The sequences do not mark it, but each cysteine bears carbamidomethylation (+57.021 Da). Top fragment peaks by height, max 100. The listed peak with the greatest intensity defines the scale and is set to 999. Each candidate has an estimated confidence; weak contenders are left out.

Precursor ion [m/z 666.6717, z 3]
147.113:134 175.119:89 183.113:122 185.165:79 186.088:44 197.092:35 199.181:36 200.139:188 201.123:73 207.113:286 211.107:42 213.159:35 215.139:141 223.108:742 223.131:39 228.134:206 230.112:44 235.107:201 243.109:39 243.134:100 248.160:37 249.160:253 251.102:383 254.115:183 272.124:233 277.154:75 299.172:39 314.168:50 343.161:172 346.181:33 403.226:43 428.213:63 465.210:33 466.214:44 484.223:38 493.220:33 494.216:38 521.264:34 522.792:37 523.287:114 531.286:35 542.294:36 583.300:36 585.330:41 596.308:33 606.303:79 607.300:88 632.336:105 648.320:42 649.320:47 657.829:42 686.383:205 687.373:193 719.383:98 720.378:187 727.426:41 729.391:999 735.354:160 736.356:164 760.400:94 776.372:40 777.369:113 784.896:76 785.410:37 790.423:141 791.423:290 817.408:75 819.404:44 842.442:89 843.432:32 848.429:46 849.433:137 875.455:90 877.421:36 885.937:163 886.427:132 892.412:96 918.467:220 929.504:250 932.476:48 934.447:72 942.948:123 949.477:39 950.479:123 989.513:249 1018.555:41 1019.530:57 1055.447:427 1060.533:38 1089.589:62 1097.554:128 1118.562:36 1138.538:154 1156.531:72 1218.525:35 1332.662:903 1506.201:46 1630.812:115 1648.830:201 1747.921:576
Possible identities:
1. SYVEK(bio)HVSLPTLNER [85%]
Modifications: biotinylation on K5 | Elemental formula: C88H140N24O27S | Theoretical neutral mass: 1997.0040 Da | Precursor error: -5.4 ppm | Matched intensity: 29% | Taxon: Arabidopsis thaliana | Measured neutral mass: 1996.993 Da
Peak labels: 175.119 = y1; 223.108 = a2; 251.102 = b2; 531.286 = y4; 632.336 = y5; 729.391 = y6; 760.400 = y11²⁺; 929.504 = y8; 1138.538 = b8-H2O; 1156.531 = b8; 1630.812 = y12-H2O; 1648.830 = y12; 1747.921 = y13

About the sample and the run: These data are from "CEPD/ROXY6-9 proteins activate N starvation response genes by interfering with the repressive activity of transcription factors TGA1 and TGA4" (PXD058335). Sample source (organism): Arabidopsis thaliana. Recorded for this sample: strain: Col-0; material: root; treatment: biotin 150 µM, 1 h; extract: streptavidin pull-down of biotinylated proteins. The digesting enzyme was trypsin. Acquisition was done on Q Exactive HF. These are deconvoluted peaks, so an ion of higher charge, the precursor included, can appear at its 1+ m/z.